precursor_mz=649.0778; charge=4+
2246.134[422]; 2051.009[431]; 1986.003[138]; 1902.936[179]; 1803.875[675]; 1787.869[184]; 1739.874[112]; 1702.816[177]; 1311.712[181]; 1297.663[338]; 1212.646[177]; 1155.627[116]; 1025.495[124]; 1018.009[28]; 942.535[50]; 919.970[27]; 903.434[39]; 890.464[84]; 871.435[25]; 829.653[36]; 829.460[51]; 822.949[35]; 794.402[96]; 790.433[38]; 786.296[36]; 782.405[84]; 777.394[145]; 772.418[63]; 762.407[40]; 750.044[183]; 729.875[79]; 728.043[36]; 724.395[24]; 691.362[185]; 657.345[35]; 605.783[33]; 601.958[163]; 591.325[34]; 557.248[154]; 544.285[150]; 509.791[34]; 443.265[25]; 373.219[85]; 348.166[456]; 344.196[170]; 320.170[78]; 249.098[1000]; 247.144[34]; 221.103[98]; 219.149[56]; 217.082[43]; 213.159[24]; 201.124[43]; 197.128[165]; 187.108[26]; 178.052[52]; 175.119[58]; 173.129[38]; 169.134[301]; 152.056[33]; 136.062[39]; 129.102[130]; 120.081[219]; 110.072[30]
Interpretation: (-17.03)-QHVPVFVTDEM(+15.99)VGHKLGEFAPTR 99%
Modifications: cyclisation to pyroglutamate on the N-terminus and oxidation on M11 | Calculated mass: 2592.2795 Da | Precursor error: +1.0 ppm | Bonds covered: 17 of 22 | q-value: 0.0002 | Neutral mass: 2592.282 Da
Annotation:
mz,ion
110.07,immonium H
120.08,immonium F
169.13,int(VP-CO)
173.13,int(VT-CO)
175.12,y1
197.13,int(VP)
201.12,int(VT)
217.08,int(TD)
219.15,int(VF-CO)
221.10,a2
247.14,int(VF)
249.10,b2
320.17,a3
344.20,int(PVF)
348.17,b3
373.22,y3
443.27,int(VPVF)
509.79,y9++
544.29,b5
591.33,y5
601.96,y16+++
691.36,b6
729.88,y13++
762.41,y14-CH4SO++
772.42,b7-H2O
777.39,y7
782.41,y21+++
790.43,b7
794.40,y14++
890.46,y8
1025.50,y18++
1155.63,y10
1212.65,y11
1311.71,y12
1702.82,y15
1739.87,y16-CH4SO
1803.88,y16
1902.94,y17
1986.00,y18-CH4SO
2246.13,y20

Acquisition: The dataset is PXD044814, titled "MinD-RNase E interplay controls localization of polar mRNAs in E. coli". Origin (species): Escherichia coli. Experimental condition: strain: chi1488 (minicell-producing); material: minicells (cell poles); extract: anti-GFP pull-down of MS2-GFP-bound RNA, on-bead tryptic digest. Digested with trypsin. The spectra were recorded on Q Exactive Plus. The software merged each recognised isotope cluster into one peak at charge 1.